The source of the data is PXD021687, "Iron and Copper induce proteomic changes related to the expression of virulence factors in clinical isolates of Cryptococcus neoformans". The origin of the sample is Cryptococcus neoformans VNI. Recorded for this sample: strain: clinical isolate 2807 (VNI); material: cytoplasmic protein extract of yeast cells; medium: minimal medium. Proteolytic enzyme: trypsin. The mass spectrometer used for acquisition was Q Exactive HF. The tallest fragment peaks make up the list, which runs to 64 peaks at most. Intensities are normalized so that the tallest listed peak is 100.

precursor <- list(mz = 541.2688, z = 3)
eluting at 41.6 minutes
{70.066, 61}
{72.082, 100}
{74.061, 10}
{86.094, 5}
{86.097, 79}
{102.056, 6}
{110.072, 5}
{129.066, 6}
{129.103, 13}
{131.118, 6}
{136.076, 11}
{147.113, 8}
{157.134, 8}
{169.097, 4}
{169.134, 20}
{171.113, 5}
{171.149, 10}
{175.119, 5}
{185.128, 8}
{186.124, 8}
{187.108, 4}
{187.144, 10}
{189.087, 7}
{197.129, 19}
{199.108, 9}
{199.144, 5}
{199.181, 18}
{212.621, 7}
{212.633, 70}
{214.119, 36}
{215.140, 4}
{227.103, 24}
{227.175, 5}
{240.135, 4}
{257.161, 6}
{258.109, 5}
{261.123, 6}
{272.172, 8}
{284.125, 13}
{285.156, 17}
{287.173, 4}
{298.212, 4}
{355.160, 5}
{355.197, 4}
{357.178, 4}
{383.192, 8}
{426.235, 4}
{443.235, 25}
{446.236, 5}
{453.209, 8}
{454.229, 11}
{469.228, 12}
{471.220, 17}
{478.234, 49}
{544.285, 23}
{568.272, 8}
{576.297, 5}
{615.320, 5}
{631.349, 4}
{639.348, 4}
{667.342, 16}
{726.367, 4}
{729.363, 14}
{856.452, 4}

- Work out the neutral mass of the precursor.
  Mass (neutral) 1620.785 Da, computed as (m/z − 1.00728) × 3.

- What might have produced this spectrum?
  GGVAGEPVPEGGATGNPR [99%]

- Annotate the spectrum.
  70.066 immonium P, 72.082 immonium V, 74.061 immonium T, 102.056 immonium E, 129.066 internal AG, 169.134 internal PV-CO, 171.113 internal VA, 175.119 y1, 186.124 a3, 197.129 internal PV, 199.108 internal EP-CO, 214.119 b3, 227.103 internal EP, 257.161 a4, 258.109 internal AGE, 272.172 y2, 284.125 internal GEP, 285.156 b4, 355.160 internal AGEP, 357.178 internal VAGE, 383.192 internal GEPV, 443.235 y4, 453.209 b6-H2O, 469.228 y10-H2O^2, 471.220 b6, 478.234 y10^2, 544.285 y5, 568.272 b7, 576.297 y12^2, 615.320 y6, 639.348 a8, 667.342 b8, 729.363 y8